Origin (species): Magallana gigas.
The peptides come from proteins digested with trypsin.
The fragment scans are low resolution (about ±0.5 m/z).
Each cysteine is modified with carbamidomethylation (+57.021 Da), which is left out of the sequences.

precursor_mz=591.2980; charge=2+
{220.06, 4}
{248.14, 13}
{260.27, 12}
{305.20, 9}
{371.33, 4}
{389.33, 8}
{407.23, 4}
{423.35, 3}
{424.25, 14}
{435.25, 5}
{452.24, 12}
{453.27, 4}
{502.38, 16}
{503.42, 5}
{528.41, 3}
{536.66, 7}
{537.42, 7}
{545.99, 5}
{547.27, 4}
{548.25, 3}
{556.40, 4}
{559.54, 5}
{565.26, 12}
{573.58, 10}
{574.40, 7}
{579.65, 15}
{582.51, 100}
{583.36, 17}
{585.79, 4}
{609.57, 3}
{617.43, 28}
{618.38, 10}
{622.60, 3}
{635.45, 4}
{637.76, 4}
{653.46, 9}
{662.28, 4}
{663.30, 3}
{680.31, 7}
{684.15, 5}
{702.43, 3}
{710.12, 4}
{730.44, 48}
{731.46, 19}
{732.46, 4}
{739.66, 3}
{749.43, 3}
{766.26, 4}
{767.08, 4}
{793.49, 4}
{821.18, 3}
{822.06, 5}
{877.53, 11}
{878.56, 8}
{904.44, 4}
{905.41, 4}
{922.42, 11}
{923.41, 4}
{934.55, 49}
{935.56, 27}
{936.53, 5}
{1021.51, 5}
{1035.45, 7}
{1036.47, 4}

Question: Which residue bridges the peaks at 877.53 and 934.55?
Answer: Gap 57.02: glycine (G), residue mass 57.02.

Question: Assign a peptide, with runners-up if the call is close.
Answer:
* CSGFLDLEIK, probability 99%

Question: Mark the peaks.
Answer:
y2: 260.27
y3: 389.33
y4: 502.38
y5: 617.43
y6: 730.44
y7: 877.53
y8: 934.55
y9: 1021.51
b2: 248.14
b3: 305.20
b4: 452.24
b5: 565.26
b6: 680.31
b7: 793.49
b8: 922.42
b9: 1035.45
y3-H2O: 371.33
b5-H2O: 547.27
b6-H2O: 662.28
b8-H2O: 904.44
a2: 220.06
a4: 424.25
precursor-H2O++: 582.51
b4 13C: 453.27
y4 13C: 503.42
y5 13C: 618.38
y6 13C: 731.46
b8 13C: 923.41
y8 13C: 935.56
b9 13C: 1036.47

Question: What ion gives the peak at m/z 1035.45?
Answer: What appears at m/z 1035.45 is b9, namely the first 9 residues (CSGFLDLEI), charge 1+.

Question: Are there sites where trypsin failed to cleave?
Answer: No site was missed.

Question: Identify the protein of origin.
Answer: Integrin alpha first immunoglubulin-like domain-containing protein (A0A8W8MHK6), residues 836 to 845; the same sequence is also encoded elsewhere (other genes: 5).

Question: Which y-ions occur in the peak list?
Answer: y2, y3, y4, y5, y6, y7, y8 and y9.